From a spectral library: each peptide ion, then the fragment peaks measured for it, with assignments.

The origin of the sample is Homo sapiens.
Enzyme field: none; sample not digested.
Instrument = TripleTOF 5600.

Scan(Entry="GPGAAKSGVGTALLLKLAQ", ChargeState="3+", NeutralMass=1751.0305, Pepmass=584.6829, data={127.09: (21, "a2"), 129.10: 54, 147.07: 20, 147.08: 23, 199.18: 16, 212.10: (28, "b3"), 218.12: (25, "y2"), 227.18: 18, 231.14: 20, 242.19: 17, 255.14: (33, "a4"), 283.14: (20, "b4"), 283.15: 23, 354.17: (22, "b5"), 459.27: 19, 459.29: (46, "y4"), 459.30: 37, 468.35: 15, 482.29: 18, 534.80: 26, 539.39: 16, 572.35: 37, 572.37: 62, 572.38: (100, "y5"), 572.41: 30, 573.40: 16, 579.02: (27, "p-17^3"), 591.34: 20, 685.43: 24, 685.45: 61, 685.46: (90, "y6"), 685.48: 70, 725.40: (19, "b9"), 782.41: (16, "b10"), 798.52: 16, 798.53: 16, 798.54: 19, 798.55: (41, "y7"), 798.57: 20, 799.54: 24, 804.00: 41, 865.43: 27, 866.46: 38, 883.47: (18, "b11"), 884.47: 28, 908.49: 18, 936.50: (50, "b12-18"), 954.47: 26, 954.48: 47, 954.49: 23, 954.50: (41, "b12"), 954.52: 35, 1067.56: 26, 1067.58: (23, "b13"), 1535.93: 17, 1606.95: 24, 1606.97: 17, 1753.02: 65, 1753.07: 75, 2222.13: 19, 2222.16: 24, 2222.20: 28, 2222.24: 43, 2395.75: 17})
Chance of being right: 99%